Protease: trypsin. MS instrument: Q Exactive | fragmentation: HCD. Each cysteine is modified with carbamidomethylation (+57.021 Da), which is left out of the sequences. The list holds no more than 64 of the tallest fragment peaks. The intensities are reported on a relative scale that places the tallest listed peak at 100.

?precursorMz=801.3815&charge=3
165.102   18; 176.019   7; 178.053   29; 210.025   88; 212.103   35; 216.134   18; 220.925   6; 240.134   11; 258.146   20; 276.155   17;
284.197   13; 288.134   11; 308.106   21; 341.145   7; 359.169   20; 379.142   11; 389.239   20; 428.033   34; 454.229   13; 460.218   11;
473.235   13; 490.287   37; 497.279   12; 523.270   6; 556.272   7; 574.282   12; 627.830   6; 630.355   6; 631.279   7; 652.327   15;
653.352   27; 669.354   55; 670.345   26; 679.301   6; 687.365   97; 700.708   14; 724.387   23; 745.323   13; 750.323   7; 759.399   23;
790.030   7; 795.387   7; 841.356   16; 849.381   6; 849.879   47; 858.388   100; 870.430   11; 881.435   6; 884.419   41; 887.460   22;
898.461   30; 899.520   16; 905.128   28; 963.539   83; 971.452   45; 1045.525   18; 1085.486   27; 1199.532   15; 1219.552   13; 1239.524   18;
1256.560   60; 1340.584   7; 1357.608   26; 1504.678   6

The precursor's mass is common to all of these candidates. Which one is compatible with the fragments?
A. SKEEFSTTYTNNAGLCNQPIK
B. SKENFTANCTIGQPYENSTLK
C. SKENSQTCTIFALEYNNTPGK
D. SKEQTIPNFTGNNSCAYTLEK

D, namely SKEQTIPNFTGNNSCAYTLEK.

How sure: confident
Matched peaks: 276.155: y2 +EK, 389.239: y3 +L, 490.287: y4 +T, 653.352: y5 +Y, 724.387: y6 +A, 884.419: y7 +C, 971.452: y8 +S, 1085.486: y9 +N, 1199.532: y10 +N, 1256.560: y11 +G, 1357.608: y12 +T, 679.301: y12 2+, 1504.678: y13 +F, 858.388: y15 2+ +PN, 216.134: b2 +SK, 473.235: b4 +EQ, 574.282: b5 +T, 687.365: b6 +I, 898.461: b8 +PN, 1045.525: b9 +F, 523.270: b9 2+, 258.146: y2-H2O, 1239.524: y11-NH3, 1340.584: y12-NH3, 849.381: y15-H2O 2+, 849.879: y15-NH3 2+, 556.272: b5-H2O, 669.354: b6-H2O, 670.345: b6-NH3, 881.435: b8-NH3, 795.387: precursor-H2O 3+, 212.103: int(PN), 359.169: int(PNF), 460.218: int(PNFT), 631.279: int(PNFTGN)